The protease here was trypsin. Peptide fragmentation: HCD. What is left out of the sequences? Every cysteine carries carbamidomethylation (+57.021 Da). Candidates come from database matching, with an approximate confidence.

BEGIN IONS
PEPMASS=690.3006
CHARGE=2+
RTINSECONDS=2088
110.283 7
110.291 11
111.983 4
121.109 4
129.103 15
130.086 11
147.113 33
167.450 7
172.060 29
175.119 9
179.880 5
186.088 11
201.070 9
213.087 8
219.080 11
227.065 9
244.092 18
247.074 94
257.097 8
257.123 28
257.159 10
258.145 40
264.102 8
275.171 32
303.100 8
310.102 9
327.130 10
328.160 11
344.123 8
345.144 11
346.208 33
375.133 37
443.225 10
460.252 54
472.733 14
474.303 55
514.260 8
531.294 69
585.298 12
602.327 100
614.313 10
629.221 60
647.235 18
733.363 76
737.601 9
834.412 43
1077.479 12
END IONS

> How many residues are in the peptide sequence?
The peptide has 12 residues.

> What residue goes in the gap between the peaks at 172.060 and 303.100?
A residue mass of 131.040, that of methionine (M), matches the observed gap of 131.040.

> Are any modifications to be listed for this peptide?
Yes. To be listed: acetylation on the N-terminus.

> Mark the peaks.
ion	m/z
y1 +K	147.11
y2 +Q	275.17
y3 +A	346.21
y4 +N	460.25
y5 +A	531.29
y6 +A	602.33
y7 +M	733.36
y8 +T	834.41
b1 +[+42.0106]-E	172.06
b2 +M	303.10
b5 +DQT	647.24
y1-H2O	129.10
y1-NH3	130.09
y2-H2O	257.16
y2-NH3	258.15
y4-NH3	443.23
y5-NH3	514.26
y6-NH3	585.30
y9-H2O 2+	472.73
b5-H2O	629.22
internal AN	186.09
internal MD-CO	219.08
internal DQ	244.09
internal MD	247.07
internal AAN	257.12
internal AANA	328.16
internal MDQ	375.13

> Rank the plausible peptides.
[+42.0106]-EMDQTMAANAQK
ID confidence: 0.99